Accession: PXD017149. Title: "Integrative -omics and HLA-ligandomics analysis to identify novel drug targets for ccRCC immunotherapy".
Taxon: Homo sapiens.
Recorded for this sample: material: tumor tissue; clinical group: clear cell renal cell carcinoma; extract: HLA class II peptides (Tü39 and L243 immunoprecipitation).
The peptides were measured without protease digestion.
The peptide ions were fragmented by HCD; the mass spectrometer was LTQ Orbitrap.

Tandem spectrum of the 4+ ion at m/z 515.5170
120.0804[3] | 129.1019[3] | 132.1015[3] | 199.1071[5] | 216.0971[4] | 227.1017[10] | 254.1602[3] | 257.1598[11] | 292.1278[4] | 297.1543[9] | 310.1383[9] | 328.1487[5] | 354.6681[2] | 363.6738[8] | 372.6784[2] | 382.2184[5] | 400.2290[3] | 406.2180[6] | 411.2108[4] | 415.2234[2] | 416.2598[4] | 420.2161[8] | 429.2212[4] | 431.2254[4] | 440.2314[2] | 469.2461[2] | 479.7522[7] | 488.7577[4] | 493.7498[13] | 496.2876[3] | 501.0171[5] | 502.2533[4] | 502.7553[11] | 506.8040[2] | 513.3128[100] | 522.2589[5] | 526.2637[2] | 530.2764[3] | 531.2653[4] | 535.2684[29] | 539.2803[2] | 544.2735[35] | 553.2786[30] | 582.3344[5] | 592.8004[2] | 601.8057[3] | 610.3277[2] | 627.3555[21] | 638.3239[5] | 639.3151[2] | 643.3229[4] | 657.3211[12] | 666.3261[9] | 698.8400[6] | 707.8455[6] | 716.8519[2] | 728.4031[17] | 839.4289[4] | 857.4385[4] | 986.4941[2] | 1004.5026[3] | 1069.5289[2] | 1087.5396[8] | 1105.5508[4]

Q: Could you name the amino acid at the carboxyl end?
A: L/I, leucine or isoleucine.

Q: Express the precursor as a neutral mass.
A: 2058.039 Da, where the mass equals 4 times (m/z − 1.00728).

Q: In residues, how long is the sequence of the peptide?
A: A total of 18 residues.

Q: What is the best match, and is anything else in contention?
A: EPHRHSIFTPETNPRAGL
Reliability: almost certain, 99%

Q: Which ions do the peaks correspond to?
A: {"y5": 513.31, "b9-H2O++": 544.27, "b9++": 553.28, "y6": 627.36, "y7": 728.40, "b8-H2O++": 493.75, "b5": 657.32, "y5++": 257.16, "b8++": 502.76, "b2": 227.10, "b11++": 666.33, "int TPE-H2O": 310.14, "b7-H2O++": 420.22, "b6-H2O++": 363.67, "b9-H2O": 1087.54, "b12-H2O++": 707.85, "int TPE": 328.15, "int PRAG": 382.22, "a2": 199.11, "b4-H2O": 502.25, "int TN": 216.10, "int HRH": 431.23, "b7-H2O": 839.43, "b7": 857.44, "b17+++": 643.32, "b7++": 429.22, "b9": 1105.55, "y4": 416.26, "immonium F": 120.08, "b8": 1004.50, "y5-NH3": 496.29, "int PR": 254.16, "y1": 132.10, "b10++": 601.81, "b12++": 716.85, "b10-H2O++": 592.80, "b8-H2O": 986.49, "b5-H2O": 639.32, "y6-NH3": 610.33, "b6++": 372.68}